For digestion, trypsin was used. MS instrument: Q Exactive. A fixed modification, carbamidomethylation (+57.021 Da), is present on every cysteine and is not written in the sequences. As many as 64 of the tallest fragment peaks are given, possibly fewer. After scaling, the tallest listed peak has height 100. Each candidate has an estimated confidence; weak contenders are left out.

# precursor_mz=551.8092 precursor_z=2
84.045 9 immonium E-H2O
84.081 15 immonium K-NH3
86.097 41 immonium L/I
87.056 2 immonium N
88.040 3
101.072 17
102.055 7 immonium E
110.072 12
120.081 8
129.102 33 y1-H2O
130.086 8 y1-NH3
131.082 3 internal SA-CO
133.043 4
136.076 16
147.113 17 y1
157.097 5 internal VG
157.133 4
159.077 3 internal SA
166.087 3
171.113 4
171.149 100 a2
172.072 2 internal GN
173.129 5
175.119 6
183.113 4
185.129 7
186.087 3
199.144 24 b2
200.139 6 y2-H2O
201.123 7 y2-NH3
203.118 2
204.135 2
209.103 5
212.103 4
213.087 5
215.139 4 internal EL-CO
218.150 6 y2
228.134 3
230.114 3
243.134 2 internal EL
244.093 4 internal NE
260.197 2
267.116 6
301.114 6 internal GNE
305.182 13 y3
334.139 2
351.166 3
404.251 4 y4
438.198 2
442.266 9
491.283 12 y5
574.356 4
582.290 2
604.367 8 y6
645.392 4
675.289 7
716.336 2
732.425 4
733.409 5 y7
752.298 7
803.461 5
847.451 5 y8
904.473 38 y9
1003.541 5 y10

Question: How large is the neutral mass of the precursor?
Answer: With 1.00728 as the proton mass, (m/z − 1.00728) × 2 = 1101.604 Da.

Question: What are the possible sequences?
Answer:
- VVGNELSVSAK (99%)

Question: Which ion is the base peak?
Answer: mz=171.149; ion=a2; description=the first 2 residues (VV), charge 1+, minus CO

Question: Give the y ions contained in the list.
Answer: y1, y2, y3, y4, y5, y6, y7, y8, y9 and y10.

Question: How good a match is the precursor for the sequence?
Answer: Calculated m/z: 551.8088; error: +0.8 ppm.